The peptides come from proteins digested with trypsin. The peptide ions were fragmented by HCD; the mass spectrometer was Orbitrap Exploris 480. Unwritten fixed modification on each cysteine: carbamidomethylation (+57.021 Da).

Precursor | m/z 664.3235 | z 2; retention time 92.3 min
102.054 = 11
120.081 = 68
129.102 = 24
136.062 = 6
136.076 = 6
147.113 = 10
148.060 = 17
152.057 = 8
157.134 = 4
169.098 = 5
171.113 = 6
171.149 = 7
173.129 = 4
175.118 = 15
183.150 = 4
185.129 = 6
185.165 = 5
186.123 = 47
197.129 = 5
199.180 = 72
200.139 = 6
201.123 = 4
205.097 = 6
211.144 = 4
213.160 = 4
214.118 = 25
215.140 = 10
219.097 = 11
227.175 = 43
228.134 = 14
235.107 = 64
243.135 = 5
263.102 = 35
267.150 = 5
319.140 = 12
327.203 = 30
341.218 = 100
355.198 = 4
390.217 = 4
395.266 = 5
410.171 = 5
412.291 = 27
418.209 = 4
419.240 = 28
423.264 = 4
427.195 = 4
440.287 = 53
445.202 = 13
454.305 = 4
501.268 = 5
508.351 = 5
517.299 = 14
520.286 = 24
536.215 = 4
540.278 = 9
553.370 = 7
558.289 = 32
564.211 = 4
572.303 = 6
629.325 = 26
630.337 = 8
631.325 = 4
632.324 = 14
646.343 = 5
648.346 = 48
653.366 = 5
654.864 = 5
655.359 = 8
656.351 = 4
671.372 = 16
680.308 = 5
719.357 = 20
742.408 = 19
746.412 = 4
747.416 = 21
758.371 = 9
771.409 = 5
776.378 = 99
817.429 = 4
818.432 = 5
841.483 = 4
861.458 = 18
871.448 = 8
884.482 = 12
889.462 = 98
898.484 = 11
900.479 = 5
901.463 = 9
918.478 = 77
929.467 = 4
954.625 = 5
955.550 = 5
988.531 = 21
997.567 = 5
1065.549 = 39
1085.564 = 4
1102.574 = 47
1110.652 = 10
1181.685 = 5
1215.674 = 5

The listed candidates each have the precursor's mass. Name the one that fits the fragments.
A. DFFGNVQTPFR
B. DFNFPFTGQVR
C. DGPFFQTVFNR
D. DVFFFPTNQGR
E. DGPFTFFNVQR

Best fit: A
Totals of matched b and y ions: 11 for A, 3 for B, 1 for C, 1 for D and 1 for E.

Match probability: 99%
Matched peaks: 175.118 y1, 419.240 y3, 520.286 y4, 648.346 y5, 747.416 y6, 861.458 y7, 918.478 y8, 1065.549 y9, 263.102 b2, 410.171 b3, 680.308 b6, 630.337 y5-H2O, 631.325 y5-NH3, 564.211 b5-NH3, 235.107 a2, 319.140 internal FGN, 418.209 internal FGNV, 120.081 imm. F
Probable second peptide in the scan: IINVLGSDGKLAE/2 at m/z 664.88, with 148.060 y1, 219.097 y2, 227.175 b2, 341.218 b3, 440.287 b4, 517.299 y5, 553.370 b5, 632.324 y6, 719.357 y7, 776.378 y8, 889.462 y9, 988.531 y10, 997.567 b10, 1102.574 y11, 1110.652 b11, 1181.685 b12